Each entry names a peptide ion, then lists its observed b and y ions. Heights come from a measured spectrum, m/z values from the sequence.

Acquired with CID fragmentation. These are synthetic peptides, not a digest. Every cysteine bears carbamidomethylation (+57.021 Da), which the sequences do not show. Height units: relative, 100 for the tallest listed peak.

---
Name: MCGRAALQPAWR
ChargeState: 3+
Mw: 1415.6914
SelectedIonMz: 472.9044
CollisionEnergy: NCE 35
ions:
  - [1056.508, 0.1, "b10"]
  - [912.505, 0.1, "y8"]
  - [888.418, 6.8, "b8"]
  - [841.468, 0.1, "y7"]
  - [770.431, 1.0, "y6"]
  - [760.359, 9.3, "b7"]
  - [657.347, 6.8, "y5"]
  - [647.275, 4.4, "b6"]
  - [643.333, 39.2, "y11 2+"]
  - [621.797, 0.9, "b11 2+"]
  - [576.238, 1.1, "b5"]
  - [563.317, 26.9, "y10 2+"]
  - [534.807, 1.0, "y9 2+"]
  - [529.288, 100.0, "y4"]
  - [505.201, 1.3, "b4"]
  - [493.239, 1.0, "b9 2+"]
  - [444.713, 51.1, "b8 2+"]
  - [432.235, 5.3, "y3"]
  - [421.238, 1.0, "y7 2+"]
  - [385.719, 1.0, "y6 2+"]
  - [380.683, 9.7, "b7 2+"]
  - [361.198, 3.5, "y2"]
  - [349.100, 0.4, "b3"]
  - [329.177, 1.3, "y5 2+"]
  - [324.141, 2.1, "b6 2+"]
  - [292.078, 6.8, "b2"]
  - [265.148, 15.7, "y4 2+"]
  - [253.104, 1.1, "b4 2+"]
  - [216.621, 0.3, "y3 2+"]
  - [181.103, 0.1, "y2 2+"]
  - [175.119, 1.7, "y1"]

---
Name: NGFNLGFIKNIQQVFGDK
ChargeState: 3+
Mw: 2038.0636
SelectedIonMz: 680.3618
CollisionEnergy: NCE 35
ions:
  - [1573.849, 0.1, "b14"]
  - [1346.722, 0.2, "b12"]
  - [1289.721, 0.2, "y11"]
  - [1218.663, 0.6, "b11"]
  - [1176.637, 1.5, "y10"]
  - [1105.579, 2.6, "b10"]
  - [1048.542, 4.4, "y9"]
  - [991.536, 21.2, "b9"]
  - [963.018, 10.5, "y17 2+"]
  - [934.507, 37.6, "y16 2+"]
  - [934.499, 37.6, "y8"]
  - [889.473, 6.0, "b16 2+"]
  - [863.441, 6.7, "b8"]
  - [860.973, 50.0, "y15 2+"]
  - [860.962, 50.0, "b15 2+"]
  - [821.415, 19.2, "y7"]
  - [803.951, 18.2, "y14 2+"]
  - [787.428, 9.4, "b14 2+"]
  - [750.357, 4.4, "b7"]
  - [747.409, 100.0, "y13 2+"]
  - [737.894, 3.3, "b13 2+"]
  - [718.898, 9.4, "y12 2+"]
  - [693.357, 8.4, "y6"]
  - [673.864, 4.0, "b12 2+"]
  - [645.364, 20.9, "y11 2+"]
  - [609.835, 7.0, "b11 2+"]
  - [603.289, 4.7, "b6"]
  - [588.822, 12.9, "y10 2+"]
  - [565.298, 10.7, "y5"]
  - [553.293, 5.4, "b10 2+"]
  - [546.267, 11.5, "b5"]
  - [524.775, 3.7, "y9 2+"]
  - [496.272, 2.9, "b9 2+"]
  - [466.230, 7.5, "y4"]
  - [433.183, 4.2, "b4"]
  - [411.211, 2.5, "y7 2+"]
  - [347.182, 1.2, "y6 2+"]
  - [319.161, 13.2, "y3"]
  - [319.140, 13.2, "b3"]
  - [283.153, 1.0, "y5 2+"]
  - [262.140, 1.4, "y2"]

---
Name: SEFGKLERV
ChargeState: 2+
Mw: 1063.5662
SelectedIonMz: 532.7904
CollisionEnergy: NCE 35
ions:
  - [977.541, 0.1, "y8"]
  - [947.495, 0.1, "b8"]
  - [848.499, 18.9, "y7"]
  - [791.393, 3.2, "b7"]
  - [701.430, 31.5, "y6"]
  - [662.351, 3.1, "b6"]
  - [644.409, 11.3, "y5"]
  - [549.267, 1.5, "b5"]
  - [516.314, 34.0, "y4"]
  - [489.274, 3.7, "y8 2+"]
  - [474.251, 16.5, "b8 2+"]
  - [424.753, 100.0, "y7 2+"]
  - [421.172, 2.0, "b4"]
  - [403.230, 12.8, "y3"]
  - [396.200, 0.1, "b7 2+"]
  - [364.150, 2.6, "b3"]
  - [351.219, 5.4, "y6 2+"]
  - [322.708, 4.5, "y5 2+"]
  - [275.137, 0.8, "b5 2+"]
  - [274.187, 6.3, "y2"]
  - [217.082, 11.5, "b2"]

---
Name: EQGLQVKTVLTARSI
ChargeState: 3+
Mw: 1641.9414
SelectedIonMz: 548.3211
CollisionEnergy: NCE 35
ions:
  - [1096.636, 0.3, "b10"]
  - [988.615, 0.1, "y9"]
  - [983.552, 2.5, "b9"]
  - [884.484, 1.5, "b8"]
  - [860.520, 4.1, "y8"]
  - [783.436, 1.3, "b7"]
  - [759.472, 5.0, "y7"]
  - [757.457, 1.1, "y14 2+"]
  - [756.431, 4.1, "b14 2+"]
  - [712.915, 3.9, "b13 2+"]
  - [693.427, 23.7, "y13 2+"]
  - [664.917, 1.4, "y12 2+"]
  - [660.404, 100.0, "y6"]
  - [655.341, 6.4, "b6"]
  - [634.864, 1.1, "b12 2+"]
  - [608.375, 13.1, "y11 2+"]
  - [599.346, 11.1, "b11 2+"]
  - [556.273, 1.0, "b5"]
  - [544.345, 0.1, "y10 2+"]
  - [494.811, 10.3, "y9 2+"]
  - [492.280, 15.6, "b9 2+"]
  - [446.272, 39.1, "y4"]
  - [442.745, 9.4, "b8 2+"]
  - [430.764, 2.8, "y8 2+"]
  - [428.214, 2.1, "b4"]
  - [392.222, 2.1, "b7 2+"]
  - [380.240, 1.5, "y7 2+"]
  - [375.235, 8.2, "y3"]
  - [330.706, 19.5, "y6 2+"]
  - [315.130, 0.2, "b3"]
  - [274.164, 6.8, "y5 2+"]
  - [258.108, 2.1, "b2"]
  - [219.134, 2.1, "y2"]
  - [188.121, 0.1, "y3 2+"]

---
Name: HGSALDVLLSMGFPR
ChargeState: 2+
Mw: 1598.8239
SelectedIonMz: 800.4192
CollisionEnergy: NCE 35
ions:
  - [1462.772, 38.8, "y14"]
  - [1425.719, 10.3, "b14"]
  - [1405.751, 55.2, "y13"]
  - [1328.667, 24.3, "b13"]
  - [1318.719, 32.3, "y12"]
  - [1247.682, 38.7, "y11"]
  - [1181.598, 21.3, "b12"]
  - [1134.598, 75.9, "y10"]
  - [1124.577, 17.4, "b11"]
  - [1019.571, 91.7, "y9"]
  - [993.536, 29.0, "b10"]
  - [920.502, 100.0, "y8"]
  - [906.504, 55.6, "b9"]
  - [807.418, 48.2, "y7"]
  - [793.420, 29.0, "b8"]
  - [713.363, 10.4, "b14 2+"]
  - [703.379, 22.4, "y13 2+"]
  - [694.334, 95.1, "y6"]
  - [680.336, 55.1, "b7"]
  - [664.837, 20.1, "b13 2+"]
  - [624.344, 6.8, "y11 2+"]
  - [607.302, 30.7, "y5"]
  - [591.303, 11.9, "b12 2+"]
  - [581.268, 57.6, "b6"]
  - [510.289, 3.5, "y9 2+"]
  - [497.272, 6.0, "b10 2+"]
  - [476.262, 23.3, "y4"]
  - [466.241, 25.5, "b5"]
  - [419.240, 13.1, "y3"]
  - [404.213, 3.3, "y7 2+"]
  - [397.214, 4.0, "b8 2+"]
  - [353.157, 17.3, "b4"]
  - [282.120, 13.3, "b3"]
  - [272.172, 15.3, "y2"]

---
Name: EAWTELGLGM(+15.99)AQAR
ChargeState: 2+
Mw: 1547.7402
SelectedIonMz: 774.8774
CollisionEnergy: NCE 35
ions:
  - [1419.705, 0.2, "y13"]
  - [1374.636, 5.1, "b13"]
  - [1348.668, 0.5, "y12"]
  - [1303.599, 10.1, "b12"]
  - [1175.540, 6.8, "b11"]
  - [1162.589, 13.3, "y11"]
  - [1104.503, 10.6, "b10"]
  - [1061.541, 15.6, "y10"]
  - [957.468, 8.0, "b9"]
  - [932.498, 41.4, "y9"]
  - [900.446, 33.3, "b8"]
  - [819.414, 96.5, "y8"]
  - [787.362, 7.6, "b7"]
  - [762.393, 24.8, "y7"]
  - [730.341, 27.2, "b6"]
  - [710.356, 1.0, "y13 2+"]
  - [674.838, 20.0, "y12 2+"]
  - [649.309, 100.0, "y6"]
  - [617.257, 9.5, "b5"]
  - [592.287, 17.5, "y5"]
  - [531.274, 1.0, "y10 2+"]
  - [488.214, 3.7, "b4"]
  - [466.753, 0.6, "y9 2+"]
  - [445.252, 19.4, "y4"]
  - [410.211, 0.5, "y8 2+"]
  - [387.166, 3.1, "b3"]
  - [381.700, 0.2, "y7 2+"]
  - [374.215, 8.9, "y3"]
  - [246.156, 6.1, "y2"]

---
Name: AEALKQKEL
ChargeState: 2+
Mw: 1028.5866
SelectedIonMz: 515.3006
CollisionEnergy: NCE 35
ions:
  - [898.499, 2.9, "b8"]
  - [829.514, 22.6, "y7"]
  - [769.457, 21.7, "b7"]
  - [758.477, 14.7, "y6"]
  - [645.393, 26.7, "y5"]
  - [641.362, 7.7, "b6"]
  - [479.782, 10.6, "y8 2+"]
  - [449.753, 100.0, "b8 2+"]
  - [415.261, 61.2, "y7 2+"]
  - [389.239, 5.9, "y3"]
  - [385.232, 19.4, "b7 2+"]
  - [385.208, 19.4, "b4"]
  - [379.742, 2.8, "y6 2+"]
  - [323.200, 1.3, "y5 2+"]
  - [272.124, 28.3, "b3"]
  - [261.145, 3.4, "y2"]
  - [259.153, 0.3, "y4 2+"]
  - [257.155, 2.0, "b5 2+"]
  - [201.087, 25.8, "b2"]

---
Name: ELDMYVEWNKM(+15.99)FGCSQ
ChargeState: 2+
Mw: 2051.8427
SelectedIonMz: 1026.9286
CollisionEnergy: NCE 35
ions:
  - [1923.807, 0.3, "y15"]
  - [1906.781, 8.0, "b15"]
  - [1819.749, 31.1, "b14"]
  - [1810.723, 11.6, "y14"]
  - [1695.696, 4.1, "y13"]
  - [1659.718, 24.3, "b13"]
  - [1602.697, 100.0, "b12"]
  - [1564.656, 16.3, "y12"]
  - [1455.628, 81.5, "b11"]
  - [1401.593, 36.5, "y11"]
  - [1308.593, 13.4, "b10"]
  - [1302.524, 73.4, "y10"]
  - [1180.498, 15.3, "b9"]
  - [1173.482, 54.8, "y9"]
  - [1066.455, 26.4, "b8"]
  - [987.402, 46.6, "y8"]
  - [962.407, 22.3, "y15 2+"]
  - [953.894, 49.2, "b15 2+"]
  - [910.378, 58.1, "b14 2+"]
  - [905.865, 20.9, "y14 2+"]
  - [880.376, 80.9, "b7"]
  - [873.359, 38.8, "y7"]
  - [848.352, 28.1, "y13 2+"]
  - [830.363, 19.1, "b13 2+"]
  - [751.333, 47.2, "b6"]
  - [745.264, 19.3, "y6"]
  - [728.318, 11.7, "b11 2+"]
  - [701.300, 2.8, "y11 2+"]
  - [652.265, 20.3, "b5"]
  - [651.766, 14.4, "y10 2+"]
  - [598.229, 74.1, "y5"]
  - [587.244, 5.6, "y9 2+"]
  - [494.205, 1.6, "y8 2+"]
  - [489.201, 9.5, "b4"]
  - [451.161, 23.8, "y4"]
  - [394.139, 12.6, "y3"]
  - [358.161, 3.7, "b3"]

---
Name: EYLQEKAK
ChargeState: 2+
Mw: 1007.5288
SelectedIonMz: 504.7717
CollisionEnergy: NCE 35
ions:
  - [879.493, 11.6, "y7"]
  - [862.430, 39.4, "b7"]
  - [791.393, 11.3, "b6"]
  - [716.430, 90.0, "y6"]
  - [663.298, 19.5, "b5"]
  - [603.346, 44.3, "y5"]
  - [534.256, 8.3, "b4"]
  - [475.287, 70.8, "y4"]
  - [440.250, 100.0, "y7 2+"]
  - [406.197, 16.0, "b3"]
  - [358.719, 44.5, "y6 2+"]
  - [346.245, 43.1, "y3"]
  - [302.177, 49.9, "y5 2+"]
  - [293.113, 46.7, "b2"]
  - [238.147, 4.0, "y4 2+"]
  - [218.150, 20.0, "y2"]
  - [147.113, 12.2, "y1"]

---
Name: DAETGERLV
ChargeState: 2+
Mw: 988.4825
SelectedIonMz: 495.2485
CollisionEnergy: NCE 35
ions:
  - [874.463, 0.6, "y8"]
  - [872.411, 35.4, "b8"]
  - [803.426, 23.1, "y7"]
  - [759.327, 25.5, "b7"]
  - [674.383, 100.0, "y6"]
  - [603.226, 9.8, "b6"]
  - [573.336, 73.1, "y5"]
  - [516.314, 19.5, "y4"]
  - [474.183, 12.6, "b5"]
  - [437.735, 3.5, "y8 2+"]
  - [436.709, 50.0, "b8 2+"]
  - [417.162, 43.9, "b4"]
  - [402.217, 34.9, "y7 2+"]
  - [387.271, 18.9, "y3"]
  - [380.167, 9.1, "b7 2+"]
  - [337.695, 1.1, "y6 2+"]
  - [316.114, 37.5, "b3"]
  - [287.171, 0.4, "y5 2+"]
  - [258.661, 0.1, "y4 2+"]
  - [231.170, 14.4, "y2"]
  - [187.071, 29.2, "b2"]

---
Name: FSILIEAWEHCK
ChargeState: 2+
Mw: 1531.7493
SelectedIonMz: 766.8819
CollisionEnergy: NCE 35
ions:
  - [1386.651, 5.7, "b11"]
  - [1385.688, 1.0, "y11"]
  - [1298.656, 3.4, "y10"]
  - [1226.620, 17.6, "b10"]
  - [1185.572, 23.9, "y9"]
  - [1089.562, 4.5, "b9"]
  - [1072.488, 67.2, "y8"]
  - [960.519, 31.8, "b8"]
  - [959.404, 100.0, "y7"]
  - [830.361, 46.1, "y6"]
  - [774.440, 1.7, "b7"]
  - [759.324, 29.5, "y5"]
  - [703.403, 10.0, "b6"]
  - [693.829, 12.8, "b11 2+"]
  - [693.348, 12.8, "y11 2+"]
  - [649.832, 29.5, "y10 2+"]
  - [593.290, 22.7, "y9 2+"]
  - [574.360, 8.2, "b5"]
  - [573.245, 20.5, "y4"]
  - [536.748, 2.0, "y8 2+"]
  - [480.206, 1.8, "y7 2+"]
  - [461.276, 13.2, "b4"]
  - [444.202, 17.6, "y3"]
  - [348.192, 8.3, "b3"]
  - [307.143, 11.8, "y2"]
  - [235.108, 2.0, "b2"]